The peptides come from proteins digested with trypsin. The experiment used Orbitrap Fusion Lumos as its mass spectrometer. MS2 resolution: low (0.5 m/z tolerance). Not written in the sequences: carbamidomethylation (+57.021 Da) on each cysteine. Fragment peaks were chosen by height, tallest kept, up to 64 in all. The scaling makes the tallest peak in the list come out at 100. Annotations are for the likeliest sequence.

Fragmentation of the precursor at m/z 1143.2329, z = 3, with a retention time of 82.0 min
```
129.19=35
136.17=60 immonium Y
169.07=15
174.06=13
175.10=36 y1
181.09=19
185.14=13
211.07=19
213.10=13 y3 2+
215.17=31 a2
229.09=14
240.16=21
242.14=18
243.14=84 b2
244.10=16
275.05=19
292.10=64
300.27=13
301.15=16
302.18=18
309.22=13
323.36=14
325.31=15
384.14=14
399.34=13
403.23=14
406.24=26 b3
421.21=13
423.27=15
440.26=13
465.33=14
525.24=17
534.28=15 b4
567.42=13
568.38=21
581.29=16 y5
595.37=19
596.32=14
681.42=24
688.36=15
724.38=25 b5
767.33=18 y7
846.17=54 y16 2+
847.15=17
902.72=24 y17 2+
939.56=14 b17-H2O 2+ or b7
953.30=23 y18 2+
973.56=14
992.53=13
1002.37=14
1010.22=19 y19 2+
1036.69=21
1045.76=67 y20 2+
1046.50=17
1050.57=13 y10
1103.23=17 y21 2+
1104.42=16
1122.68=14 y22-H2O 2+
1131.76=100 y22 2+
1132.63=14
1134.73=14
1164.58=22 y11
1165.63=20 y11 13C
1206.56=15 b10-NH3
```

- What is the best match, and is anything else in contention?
  LEYQW(kyn)TNNIGDANTIGTRPDNGLLSVGVSYR [0.90]

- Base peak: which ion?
  Ion y22 2+ is the peak at m/z 1131.76: the last 22 residues (GDANTIGTRPDNGLLSVGVSYR), charge 2+.

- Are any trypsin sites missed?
  No missed cleavages.